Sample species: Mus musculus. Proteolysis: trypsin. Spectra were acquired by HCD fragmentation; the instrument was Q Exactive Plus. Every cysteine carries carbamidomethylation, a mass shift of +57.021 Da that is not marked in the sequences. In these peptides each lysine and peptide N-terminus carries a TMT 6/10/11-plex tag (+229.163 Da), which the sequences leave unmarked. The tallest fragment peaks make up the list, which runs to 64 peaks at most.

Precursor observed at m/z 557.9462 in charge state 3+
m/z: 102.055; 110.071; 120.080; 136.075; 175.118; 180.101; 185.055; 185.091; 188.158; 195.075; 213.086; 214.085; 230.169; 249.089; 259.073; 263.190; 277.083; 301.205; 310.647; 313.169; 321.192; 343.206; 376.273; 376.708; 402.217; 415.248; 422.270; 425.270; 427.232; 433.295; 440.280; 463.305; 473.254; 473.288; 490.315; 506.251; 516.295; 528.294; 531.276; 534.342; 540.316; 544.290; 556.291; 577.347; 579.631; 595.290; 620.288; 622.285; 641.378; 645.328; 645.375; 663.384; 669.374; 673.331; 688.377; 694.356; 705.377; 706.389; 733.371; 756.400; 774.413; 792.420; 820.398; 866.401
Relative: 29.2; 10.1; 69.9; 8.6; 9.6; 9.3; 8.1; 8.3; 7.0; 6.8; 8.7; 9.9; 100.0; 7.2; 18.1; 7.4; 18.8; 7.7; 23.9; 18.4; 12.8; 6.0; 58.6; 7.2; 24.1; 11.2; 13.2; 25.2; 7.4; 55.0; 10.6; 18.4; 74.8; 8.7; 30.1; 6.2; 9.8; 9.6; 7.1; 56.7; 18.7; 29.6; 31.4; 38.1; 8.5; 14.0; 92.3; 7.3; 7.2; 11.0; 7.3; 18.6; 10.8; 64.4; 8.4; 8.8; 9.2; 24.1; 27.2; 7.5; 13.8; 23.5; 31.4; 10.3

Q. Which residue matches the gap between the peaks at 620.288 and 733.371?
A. The distance between the peaks is 113.083, which fits the residue mass of leucine or isoleucine (L/I), 113.084.

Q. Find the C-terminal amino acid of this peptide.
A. K = lysine.

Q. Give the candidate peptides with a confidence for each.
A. GDAM(+15.99)IM(+15.99)EETGK (almost certain)

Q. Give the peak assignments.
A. 376.27 is y1; 433.30 is y2; 534.34 is y3; 663.38 is y4; 792.42 is y5; 402.22 is b2; 473.25 is b3; 620.29 is b4; 733.37 is b5; 645.38 is y4-H2O; 774.41 is y5-H2O; 556.29 is b4-CH4SO; 669.37 is b5-CH4SO; 705.38 is a5; 102.06 is imm E; 230.17 is whole tag

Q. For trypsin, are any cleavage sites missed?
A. No missed cleavages.

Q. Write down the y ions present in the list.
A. y1, y2, y3, y4 and y5.